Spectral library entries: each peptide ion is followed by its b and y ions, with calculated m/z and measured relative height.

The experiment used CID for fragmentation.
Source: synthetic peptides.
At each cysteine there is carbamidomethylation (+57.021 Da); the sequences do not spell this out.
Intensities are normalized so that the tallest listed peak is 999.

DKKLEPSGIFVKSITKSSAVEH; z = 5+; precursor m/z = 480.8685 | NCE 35
<peaks>
[143.063,16] <y2^2>,
[156.077,437] <y1>,
[205.455,10] <b5^3>,
[228.116,124] <y4^2>,
[243.158,67] <b4^2>,
[244.129,87] <b2>,
[253.133,61] <y7^3>,
[266.817,132] <b7^3>,
[271.632,47] <y5^2>,
[285.119,266] <y2>,
[285.824,43] <b8^3>,
[286.815,5] <y8^3>,
[307.679,227] <b5^2>,
[315.148,151] <y6^2>,
[323.519,38] <b9^3>,
[324.510,43] <y9^3>,
[356.205,125] <b6^2>,
[372.224,87] <b3>,
[372.541,87] <b10^3>,
[379.196,54] <y7^2>,
[384.188,277] <y3>,
[396.219,115] <y11^3>,
[399.721,173] <b7^2>,
[405.564,99] <b11^3>,
[428.232,170] <b8^2>,
[429.242,262] <y12^3>,
[429.719,262] <y8^2>,
[455.225,618] <y4>,
[477.273,2] <b13^3>,
[484.774,84] <b9^2>,
[485.308,140] <b4>,
[486.261,124] <y9^2>,
[515.959,156] <y14^3>,
[529.777,917] <y10^2>,
[534.966,412] <y15^3>,
[542.257,492] <y5>,
[548.650,176] <b15^3>,
[558.308,812] <b10^2>,
[563.977,514] <y16^3>,
[591.349,342] <b16^3>,
[593.825,395] <y11^2>,
[596.328,999] <y17^3>,
[607.843,260] <b11^2>,
[614.351,498] <b5>,
[620.359,99] <b17^3>,
[629.289,490] <y6>,
[639.342,115] <y18^3>,
[643.359,247] <y12^2>,
[649.370,91] <b18^3>,
[671.890,80] <b12^2>,
[677.037,56] <y19^3>,
[711.404,62] <b6>,
[715.406,78] <b13^2>,
[716.893,126] <y13^2>,
[719.735,39] <y20^3>,
[749.086,17] <b21^3>,
[757.384,95] <y7>,
[762.434,58] <y21^3>,
[771.948,51] <b14^2>,
[773.435,34] <y14^2>,
[798.436,28] <b7>,
[801.946,61] <y15^2>,
[822.472,260] <b15^2>,
[845.462,117] <y16^2>,
[855.457,45] <b8>,
[858.432,71] <y8>,
[886.519,8] <b16^2>,
[893.989,18] <y17^2>,
[968.541,57] <b9>,
[971.516,21] <y9>,
[1058.548,12] <y10>,
[1058.604,12] <b20^2>,
[1115.609,34] <b10>,
[1186.643,2] <y11>,
[1214.678,23] <b11>,
[1342.773,1] <b12>
</peaks>

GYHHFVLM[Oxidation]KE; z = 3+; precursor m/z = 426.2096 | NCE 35
<peaks>
[148.060,67] <y1>,
[212.099,26] <y3^2>,
[221.092,55] <b2>,
[248.109,49] <b4^2>,
[268.641,27] <y4^2>,
[276.155,132] <y2>,
[318.175,32] <y5^2>,
[321.643,175] <b5^2>,
[358.151,66] <b3>,
[371.177,514] <b6^2>,
[391.709,123] <y6^2>,
[423.191,1] <y3>,
[427.719,1] <b7^2>,
[460.239,159] <y7^2>,
[495.210,178] <b4>,
[501.237,121] <b8^2>,
[528.768,999] <y8^2>,
[536.275,613] <y4>,
[565.284,159] <b9^2>,
[610.300,9] <y9^2>,
[635.343,146] <y5>,
[642.278,69] <b5>,
[741.347,69] <b6>,
[782.412,57] <y6>,
[854.431,23] <b7>,
[919.471,8] <y7>,
[1001.466,34] <b8>
</peaks>

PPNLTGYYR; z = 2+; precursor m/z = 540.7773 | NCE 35
<peaks>
[175.119,30] <y1>,
[195.113,27] <b2>,
[309.156,68] <b3>,
[330.161,7] <y5^2>,
[338.182,40] <y2>,
[386.703,4] <y6^2>,
[422.240,86] <b4>,
[492.251,999] <y8^2>,
[501.246,47] <y3>,
[523.287,122] <b5>,
[558.267,373] <y4>,
[580.309,6] <b6>,
[659.315,569] <y5>,
[743.372,46] <b7>,
[772.399,298] <y6>,
[886.442,301] <y7>,
[906.436,48] <b8>,
[983.495,350] <y8>
</peaks>

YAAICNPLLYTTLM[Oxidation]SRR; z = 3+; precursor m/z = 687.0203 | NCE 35
<peaks>
[235.108,93] <b2>,
[283.147,2] <y4^2>,
[306.145,97] <b3>,
[390.213,4] <y6^2>,
[418.252,4] <y3>,
[419.229,29] <b4>,
[440.737,10] <y7^2>,
[522.269,14] <y8^2>,
[565.287,4] <y4>,
[578.811,13] <y9^2>,
[579.260,31] <b5>,
[635.353,14] <y10^2>,
[678.372,184] <y5>,
[693.302,7] <b6>,
[740.901,186] <y12^2>,
[779.419,20] <y6>,
[790.355,16] <b7>,
[820.916,999] <y13^2>,
[877.458,407] <y14^2>,
[903.439,10] <b8>,
[942.971,14] <b16^2>,
[948.495,114] <y16^2>,
[1016.523,3] <b9>,
[1043.530,4] <y8>,
[1156.614,2] <y9>,
[1179.587,1] <b10>,
[1269.698,1] <y10>,
[1280.634,1] <b11>,
[1381.682,1] <b12>
</peaks>

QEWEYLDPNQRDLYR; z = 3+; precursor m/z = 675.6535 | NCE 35
<peaks>
[226.137,2] <y3^2>,
[258.108,12] <b2>,
[338.182,1] <y2>,
[361.701,5] <y5^2>,
[444.188,11] <b3>,
[451.266,20] <y3>,
[482.752,7] <y7^2>,
[531.278,999] <y8^2>,
[566.293,4] <y4>,
[573.230,15] <b4>,
[588.791,214] <y9^2>,
[645.333,219] <y10^2>,
[722.394,1] <y5>,
[726.865,288] <y11^2>,
[730.334,4] <b11^2>,
[736.294,5] <b5>,
[791.386,102] <y12^2>,
[844.389,3] <b13^2>,
[849.378,7] <b6>,
[850.453,5] <y6>,
[884.426,158] <y13^2>,
[964.405,44] <b7>,
[964.496,44] <y7>,
[1061.457,2] <b8>,
[1061.549,2] <y8>,
[1175.500,2] <b9>
</peaks>

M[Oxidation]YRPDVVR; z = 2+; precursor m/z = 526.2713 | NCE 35
<peaks>
[175.119,182] <y1>,
[274.187,23] <y2>,
[293.171,13] <y5^2>,
[311.106,28] <b2>,
[340.147,5] <b5^2>,
[371.222,13] <y6^2>,
[373.256,999] <y3>,
[439.215,32] <b7^2>,
[452.754,39] <y7^2>,
[467.207,74] <b3>,
[488.283,28] <y4>,
[564.260,7] <b4>,
[585.336,242] <y5>,
[679.287,837] <b5>,
[741.437,17] <y6>,
[778.355,163] <b6>,
[877.424,330] <b7>,
[904.500,15] <y7>
</peaks>

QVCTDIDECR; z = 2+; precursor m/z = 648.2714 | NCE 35
<peaks>
[228.134,54] <b2>,
[335.150,187] <y2>,
[346.655,1] <y5^2>,
[388.165,46] <b3>,
[404.169,5] <y6^2>,
[464.192,235] <y3>,
[489.213,16] <b4>,
[534.708,223] <y8^2>,
[579.219,999] <y4>,
[584.242,76] <y9^2>,
[604.240,64] <b5>,
[692.303,325] <y5>,
[717.324,46] <b6>,
[807.330,303] <y6>,
[832.351,49] <b7>,
[908.378,290] <y7>,
[961.393,20] <b8>,
[1068.408,381] <y8>,
[1121.424,11] <b9>,
[1167.477,20] <y9>
</peaks>